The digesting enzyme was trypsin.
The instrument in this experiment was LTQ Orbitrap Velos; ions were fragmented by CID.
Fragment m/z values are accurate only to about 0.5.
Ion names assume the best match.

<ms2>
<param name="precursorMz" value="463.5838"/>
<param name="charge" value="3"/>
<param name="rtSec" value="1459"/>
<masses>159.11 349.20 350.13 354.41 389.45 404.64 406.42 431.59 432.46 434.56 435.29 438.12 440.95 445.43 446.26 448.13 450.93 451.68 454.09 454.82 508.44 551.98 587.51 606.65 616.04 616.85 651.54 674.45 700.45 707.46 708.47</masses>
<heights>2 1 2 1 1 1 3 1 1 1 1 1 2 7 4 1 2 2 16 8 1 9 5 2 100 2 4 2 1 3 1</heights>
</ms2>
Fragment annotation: 551.98 = y(10)++ | 587.51 = y(11)++ +A | 616.04 = y(12)++ +G | 651.54 = y(13)++ +A | 159.11 = b(2) +SA | 445.43 = b(6)
Matches:
  SAGASAQLLGKEEK	0.90
Modifications: none; Chemical formula: C58H101N17O22; Theoretical neutral mass: 1387.7307 Da; Mass error: -0.8 ppm; Matched intensity: 67%